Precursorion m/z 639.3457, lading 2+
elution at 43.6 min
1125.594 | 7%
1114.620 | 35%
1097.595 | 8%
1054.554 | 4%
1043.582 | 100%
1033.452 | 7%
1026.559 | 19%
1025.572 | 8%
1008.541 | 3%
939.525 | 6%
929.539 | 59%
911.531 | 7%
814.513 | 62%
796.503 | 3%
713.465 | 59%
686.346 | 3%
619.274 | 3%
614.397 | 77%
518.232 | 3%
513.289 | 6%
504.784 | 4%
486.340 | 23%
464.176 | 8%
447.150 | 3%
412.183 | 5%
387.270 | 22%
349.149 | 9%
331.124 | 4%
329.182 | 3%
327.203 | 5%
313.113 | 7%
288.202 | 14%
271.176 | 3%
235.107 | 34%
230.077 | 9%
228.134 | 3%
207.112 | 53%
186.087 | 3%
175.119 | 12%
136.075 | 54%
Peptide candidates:
- YANDTVQVVLR	0.80
- YANDTVQVVIR	0.15
Measured neutral mass: 1276.677 Da
Labelled peaks under the best match: imm. Y 136.075, y1 175.119, AN internal 186.087, a2 207.112, VQ internal 228.134, ND internal 230.077, b2 235.107, y2-NH3 271.176, y2 288.202, NDT-H2O internal 313.113, VQV internal 327.203, TVQ internal 329.182, NDT internal 331.124, b3 349.149, y3 387.270, b4-NH3 447.150, b4 464.176, y4 486.340, y9-H2O(2+) 513.289, y5 614.397, y6 713.465, y7-H2O 796.503, y7 814.513, y8-H2O 911.531, y8 929.539, y9-H2O 1025.572, y9-NH3 1026.559, y9 1043.582, y10-NH3 1097.595, y10 1114.620

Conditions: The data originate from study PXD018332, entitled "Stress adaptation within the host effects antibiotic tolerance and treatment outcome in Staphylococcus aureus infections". Sample origin: Staphylococcus aureus. Sample conditions: extract: insoluble protein fraction, trypsin digest. Cleaved with trypsin. Instrument of acquisition: Q Exactive.